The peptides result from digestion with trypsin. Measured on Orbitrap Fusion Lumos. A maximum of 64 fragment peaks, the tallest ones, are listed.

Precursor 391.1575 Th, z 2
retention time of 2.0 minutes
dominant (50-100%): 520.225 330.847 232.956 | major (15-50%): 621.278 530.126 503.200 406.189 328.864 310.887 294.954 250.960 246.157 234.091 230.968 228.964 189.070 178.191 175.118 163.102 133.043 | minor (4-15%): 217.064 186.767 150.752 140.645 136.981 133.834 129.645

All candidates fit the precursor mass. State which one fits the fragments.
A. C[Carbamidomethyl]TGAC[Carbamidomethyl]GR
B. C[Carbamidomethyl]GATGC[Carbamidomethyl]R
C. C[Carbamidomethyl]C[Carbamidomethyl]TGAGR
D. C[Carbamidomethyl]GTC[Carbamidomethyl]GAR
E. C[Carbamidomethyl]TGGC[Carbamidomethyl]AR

Answer E: C[Carbamidomethyl]TGGC[Carbamidomethyl]AR. Ion matches (b and y): 3 for A, 2 for B, 2 for C, 3 for D and 5 for E.

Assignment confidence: confident, 98%
Fragment assignments:
mz,ion
175.118,y1
246.157,y2
406.189,y3
520.225,y5
621.278,y6
503.200,y5-NH3
133.043,a1
234.091,a2